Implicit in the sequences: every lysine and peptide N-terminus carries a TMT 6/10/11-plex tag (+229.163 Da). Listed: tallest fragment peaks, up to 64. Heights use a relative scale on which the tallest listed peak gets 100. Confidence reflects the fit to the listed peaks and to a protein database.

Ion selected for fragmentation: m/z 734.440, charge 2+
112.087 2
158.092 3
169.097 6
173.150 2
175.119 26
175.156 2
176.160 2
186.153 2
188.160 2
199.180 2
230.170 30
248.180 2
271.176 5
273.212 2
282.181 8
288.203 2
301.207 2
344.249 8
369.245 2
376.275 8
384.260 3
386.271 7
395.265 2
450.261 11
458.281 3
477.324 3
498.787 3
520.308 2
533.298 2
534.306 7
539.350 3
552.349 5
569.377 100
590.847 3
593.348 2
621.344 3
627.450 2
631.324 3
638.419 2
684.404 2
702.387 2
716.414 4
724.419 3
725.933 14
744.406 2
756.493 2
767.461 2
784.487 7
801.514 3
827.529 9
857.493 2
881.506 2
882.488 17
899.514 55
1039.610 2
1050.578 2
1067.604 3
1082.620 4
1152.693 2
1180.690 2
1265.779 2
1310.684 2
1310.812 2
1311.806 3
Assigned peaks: y1 +R 175.12 | y2 +L 288.20 | y5 +PAL 569.38 | y6 +D 684.40 | y10 1082.62 | b1 +R 386.27 | b5 784.49 | b6 +D 899.51 | b6++ 450.26 | b7++ +P 498.79 | b8 +A 1067.60 | b8++ 534.31 | b9 +L 1180.69 | b9++ 590.85 | y1-NH3 158.09 | y2-NH3 271.18 | y3-NH3 384.26 | y5-NH3 552.35 | y10-NH3++ 533.30 | b3-NH3 539.35 | b4-NH3 638.42 | b5-NH3 767.46 | b6-H2O 881.51 | b6-NH3 882.49 | b8-NH3 1050.58 | a5 756.49 | a8 1039.61 | a9 1152.69 | prec-NH3++ 725.93 | internal-PA 169.10 | internal-PAL 282.18 | internal-PALL 395.27 | immonium R-NH3 112.09 | cleaved tag 230.17
Candidate sequences:
1. RGLVEDPALLR 0.99
Modifications: only the fixed ones
Elemental formula: C62[13C]4H115N18[15N]O18
Calculated mass: 1466.8772 Da
Intensity explained: 80%
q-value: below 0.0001
From protein: NADH dehydrogenase [ubiquinone] 1 beta subcomplex subunit 4 (NDUFB4, A0A5F5Q3R4)
Protein's organism: Equus caballus
Order not fixed by the main ion series: G2-E5

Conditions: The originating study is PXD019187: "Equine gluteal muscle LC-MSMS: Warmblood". Organism of origin: Equus caballus. The sample: strain: Warmblood; material: gluteus medius muscle; mixed groups: myofibrillar myopathy and control horses in one TMT10 set; extract: RIPA buffer protein extract, tryptic peptides. Digestion was done with trypsin. The instrument in this experiment was Q Exactive HF.